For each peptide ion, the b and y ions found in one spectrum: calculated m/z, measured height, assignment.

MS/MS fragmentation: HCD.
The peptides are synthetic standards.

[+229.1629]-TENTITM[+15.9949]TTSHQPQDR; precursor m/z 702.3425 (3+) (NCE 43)
175.119 / 49 y1
290.146 / 7 y2
331.218 / 11 b1
390.691 / 12 y6²⁺
460.260 / 26 b2
515.257 / 95 y4
574.303 / 57 b3
643.316 / 25 y5
675.351 / 100 b4
780.375 / 22 y6
788.435 / 35 b5
867.407 / 26 y7
889.483 / 19 b6
968.454 / 15 y8
1069.502 / 10 y9

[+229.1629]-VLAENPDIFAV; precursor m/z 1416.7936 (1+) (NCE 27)
329.239 / 14 b1
442.323 / 18 b2
513.360 / 23 b3
642.402 / 48 b4
661.356 / 10 y6
756.445 / 100 b5
775.398 / 3 y7
853.498 / 8 b6
968.525 / 66 b7
1081.609 / 69 b8
1088.562 / 3 y10
1228.677 / 53 b9
1299.715 / 40 b10

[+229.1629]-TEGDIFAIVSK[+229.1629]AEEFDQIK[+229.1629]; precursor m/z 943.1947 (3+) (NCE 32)
331.218 / 33 b1
376.276 / 100 y1
460.260 / 33 b2
489.360 / 17 y2
617.418 / 83 y3
632.309 / 100 b4
732.445 / 17 y4
745.393 / 50 b5
810.474 / 33 b11²⁺
826.967 / 17 y10²⁺
845.993 / 17 b12²⁺
879.514 / 33 y5
892.461 / 33 b6
910.514 / 33 b13²⁺
963.498 / 67 b7
975.035 / 50 b14²⁺
1008.556 / 33 y6
1076.583 / 33 b8
1098.638 / 17 y15²⁺
1137.599 / 33 y7
1170.112 / 17 b17²⁺
1175.651 / 17 b9
1208.636 / 33 y8

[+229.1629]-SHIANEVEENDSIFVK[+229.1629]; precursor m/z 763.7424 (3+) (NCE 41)
227.634 / 7 b2²⁺
284.176 / 18 b3²⁺
317.202 / 14 b1
319.695 / 26 b4²⁺
376.276 / 67 y1
376.716 / 50 b5²⁺
441.238 / 76 b6²⁺
454.261 / 100 b2
475.344 / 43 y2
490.772 / 10 b7²⁺
555.293 / 6 b8²⁺
567.345 / 39 b3
619.814 / 2 b9²⁺
622.413 / 56 y3
638.382 / 26 b4
735.497 / 9 y4
752.425 / 18 b5
822.529 / 8 y5
881.468 / 21 b6
937.556 / 2 y6
980.536 / 7 b7
1051.599 / 2 y7
1109.579 / 4 b8
1238.621 / 1 b9

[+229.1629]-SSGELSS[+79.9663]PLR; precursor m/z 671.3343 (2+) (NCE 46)
175.119 / 100 y1
288.203 / 5 y2
317.202 / 24 b1
385.256 / 32 y3
404.234 / 13 b2
461.256 / 27 b3
590.298 / 95 b4
703.382 / 18 b5
790.414 / 3 b6

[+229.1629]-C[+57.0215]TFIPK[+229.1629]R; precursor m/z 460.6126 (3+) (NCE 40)
175.119 / 100 y1
315.218 / 10 y3²⁺
371.760 / 4 y4²⁺
390.201 / 22 b1
445.295 / 9 y5²⁺
491.249 / 58 b2
495.819 / 8 y6²⁺
603.359 / 14 b6²⁺
629.430 / 14 y3
638.317 / 52 b3
742.514 / 4 y4
751.401 / 25 b4
990.630 / 6 y6

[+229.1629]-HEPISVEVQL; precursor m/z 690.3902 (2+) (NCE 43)
132.102 / 8 y1
260.160 / 5 y2
367.229 / 42 b1
397.224 / 20 b5²⁺
446.758 / 2 b6²⁺
496.272 / 100 b2
511.279 / 2 b7²⁺
593.324 / 11 b3
706.409 / 18 b4
793.441 / 24 b5
892.509 / 8 b6
1021.552 / 12 b7

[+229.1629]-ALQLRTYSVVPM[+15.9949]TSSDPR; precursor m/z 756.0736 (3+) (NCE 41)
175.119 / 24 y1
272.172 / 100 y2
301.207 / 4 b1
406.271 / 2 b5²⁺
414.291 / 3 b2
542.350 / 4 b3
561.263 / 1 y5
581.843 / 8 b8²⁺
631.377 / 10 b9²⁺
655.434 / 2 b4
680.911 / 7 b10²⁺
729.438 / 2 b11²⁺
1261.747 / 2 b9
1360.815 / 2 b10

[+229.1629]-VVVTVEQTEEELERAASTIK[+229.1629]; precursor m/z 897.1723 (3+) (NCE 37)
329.239 / 100 b1
376.276 / 80 y1
428.307 / 80 b2
488.311 / 30 y7²⁺
489.360 / 20 y2
527.375 / 50 b3
590.407 / 10 y3
609.374 / 10 y9²⁺
628.423 / 30 b4
673.896 / 20 y10²⁺
677.440 / 20 y4
727.492 / 30 b5
738.417 / 10 y11²⁺
748.477 / 20 y5
819.514 / 30 y6
856.534 / 20 b6
917.491 / 10 y14²⁺
982.013 / 20 y15²⁺
1031.547 / 20 y16²⁺
1082.071 / 30 y17²⁺
1131.605 / 40 y18²⁺
1181.139 / 30 y19²⁺

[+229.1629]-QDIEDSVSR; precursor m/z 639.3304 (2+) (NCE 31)
175.119 / 28 y1
358.229 / 12 b1
448.251 / 100 y4
473.256 / 36 b2
563.278 / 19 y5
586.340 / 8 b3
692.321 / 4 y6
715.382 / 20 b4
805.405 / 37 y7
830.409 / 78 b5
917.441 / 19 b6
920.432 / 19 y8
1016.510 / 21 b7
1103.542 / 14 b8